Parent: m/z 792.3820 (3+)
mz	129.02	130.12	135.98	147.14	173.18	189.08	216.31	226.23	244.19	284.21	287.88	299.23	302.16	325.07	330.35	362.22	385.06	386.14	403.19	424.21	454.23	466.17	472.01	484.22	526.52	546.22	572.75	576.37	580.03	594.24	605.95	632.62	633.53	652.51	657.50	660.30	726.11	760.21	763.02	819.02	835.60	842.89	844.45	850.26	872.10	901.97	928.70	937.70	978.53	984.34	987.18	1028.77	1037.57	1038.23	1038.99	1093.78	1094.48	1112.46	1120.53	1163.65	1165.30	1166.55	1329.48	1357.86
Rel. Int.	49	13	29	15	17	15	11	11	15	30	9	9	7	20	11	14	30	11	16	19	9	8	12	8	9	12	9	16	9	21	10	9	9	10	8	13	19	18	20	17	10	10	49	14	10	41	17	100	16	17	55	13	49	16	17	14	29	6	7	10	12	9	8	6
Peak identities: 129.02 y1-H2O, 135.98 Y immonium, 147.14 y1, 189.08 b2, 284.21 b3-H2O, 302.16 b3, 362.22 y3, 385.06 b4-H2O, 386.14 b4-H2O M+1, 403.19 b4, 484.22 b5-H2O, 632.62 y11^2+, 763.02 y13^2+, 835.60 y14-H2O^2+, 844.45 y14^2+, 901.97 y15^2+, 937.70 y16^2+, 987.18 y17^2+, 1037.57 y18^2+, 1094.48 y19^2+ or b10-H2O, 1112.46 b10
First choice: TSLTVADYFNEGLRDSEDSKK - near certain
Modifications: none; Formula: C101H159N27O39; Calculated monoisotopic mass: 2374.1288 Da; Precursor error: -2.0 ppm; Bonds covered: 10 of 20; Precursor neutral mass: 2374.124 Da; Order not shown by the fragments: T1-S2, F9-N10, E11-D18, S19-K20

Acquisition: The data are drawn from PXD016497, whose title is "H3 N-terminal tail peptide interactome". organism=Xenopus laevis. Sample conditions: material: egg extract; extract: biotinylated H3.3 N-terminal tail peptide pull-down, streptavidin beads. The proteins were cleaved with trypsin. Acquisition details: instrument Orbitrap Fusion, fragmentation HCD. Fragment tolerance: 0.5 m/z.